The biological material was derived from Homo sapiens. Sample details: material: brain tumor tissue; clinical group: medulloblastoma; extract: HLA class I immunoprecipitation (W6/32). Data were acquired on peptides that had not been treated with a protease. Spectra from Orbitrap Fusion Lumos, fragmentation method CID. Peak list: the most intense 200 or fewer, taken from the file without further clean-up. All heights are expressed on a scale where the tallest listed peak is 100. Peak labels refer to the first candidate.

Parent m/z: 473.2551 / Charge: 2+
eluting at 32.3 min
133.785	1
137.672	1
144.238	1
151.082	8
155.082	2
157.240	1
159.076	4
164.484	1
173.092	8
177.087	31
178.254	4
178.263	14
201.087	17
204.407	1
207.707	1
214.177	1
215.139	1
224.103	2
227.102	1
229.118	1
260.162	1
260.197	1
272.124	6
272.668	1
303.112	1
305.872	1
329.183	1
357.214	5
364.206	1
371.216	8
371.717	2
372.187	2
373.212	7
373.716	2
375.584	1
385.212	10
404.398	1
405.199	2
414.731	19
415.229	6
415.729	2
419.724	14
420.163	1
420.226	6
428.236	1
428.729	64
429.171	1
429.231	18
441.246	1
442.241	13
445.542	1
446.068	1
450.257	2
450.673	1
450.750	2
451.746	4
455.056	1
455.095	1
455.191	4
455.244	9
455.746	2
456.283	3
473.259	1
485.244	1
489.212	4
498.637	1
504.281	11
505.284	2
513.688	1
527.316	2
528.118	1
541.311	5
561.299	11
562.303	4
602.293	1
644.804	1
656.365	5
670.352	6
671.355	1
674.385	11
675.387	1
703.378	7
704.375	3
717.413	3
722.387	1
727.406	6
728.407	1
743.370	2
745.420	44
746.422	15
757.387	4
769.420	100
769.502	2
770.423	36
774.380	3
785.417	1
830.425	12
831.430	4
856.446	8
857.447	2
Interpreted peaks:
* 159.08 = y2-H2O
* 173.09 = a2
* 177.09 = y2
* 201.09 = b2
* 229.12 = internal-EV
* 272.12 = b3
* 329.18 = y6-NH3^2
* 357.21 = a4
* 364.21 = y7-H2O^2
* 373.21 = y7^2
* 373.72 = y7^2 13C
* 385.21 = b4
* 405.20 = y4
* 419.72 = b8-H2O^2
* 420.23 = b8-H2O^2 13C
* 428.73 = b8^2
* 429.23 = b8^2 13C
* 541.31 = b5
* 561.30 = y5
* 562.30 = y5 13C
* 656.37 = y6-H2O
* 670.35 = b6
* 671.36 = b6 13C
* 674.39 = y6
* 675.39 = y6 13C
* 727.41 = y7-H2O
* 728.41 = y7-H2O 13C
* 745.42 = y7
* 746.42 = y7 13C
* 769.42 = b7
* 770.42 = b7 13C
* 856.45 = b8
* 857.45 = b8 13C
Plausible peptides:
* AEALREVSA (99%)
Calculated monoisotopic mass: 944.4927 Da; Precursor mass error: +3.1 ppm; Matched intensity: 69%; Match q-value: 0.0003